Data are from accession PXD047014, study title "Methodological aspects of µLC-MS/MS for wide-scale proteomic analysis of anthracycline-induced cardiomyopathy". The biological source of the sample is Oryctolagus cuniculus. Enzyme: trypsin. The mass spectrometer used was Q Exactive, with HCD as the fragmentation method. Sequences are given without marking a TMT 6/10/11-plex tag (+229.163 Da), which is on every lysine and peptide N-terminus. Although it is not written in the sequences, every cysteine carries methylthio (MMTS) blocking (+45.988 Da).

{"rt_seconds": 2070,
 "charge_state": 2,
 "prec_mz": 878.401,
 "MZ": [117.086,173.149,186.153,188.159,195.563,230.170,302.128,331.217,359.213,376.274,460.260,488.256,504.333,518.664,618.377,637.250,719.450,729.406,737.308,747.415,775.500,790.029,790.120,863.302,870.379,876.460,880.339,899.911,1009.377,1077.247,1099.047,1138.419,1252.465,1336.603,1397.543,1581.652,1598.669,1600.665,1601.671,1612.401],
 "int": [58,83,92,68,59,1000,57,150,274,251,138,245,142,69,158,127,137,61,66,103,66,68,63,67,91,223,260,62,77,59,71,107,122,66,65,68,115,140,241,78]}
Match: EECQDEENQK [almost certain, 99%]
Mods: only the fixed ones; Chemical formula: C64[13C]8H116N16[15N]2O28S2; Calculated monoisotopic mass: 1754.7857 Da; Matched intensity: 64%; Backbone bonds with an ion: 8 of 9; Precursor neutral mass: 1754.787 Da
Peak annotations: 376.27 (y1); 504.33 (y2); 618.38 (y3); 747.42 (y4); 876.46 (y5); 359.21 (b1); 488.26 (b2); 637.25 (b3); 880.34 (b5); 1009.38 (b6); 1138.42 (b7); 1252.47 (b8); 729.41 (y4-H2O); 863.30 (b5-NH3); 331.22 (a1); 460.26 (a2); 230.17 (tag ion)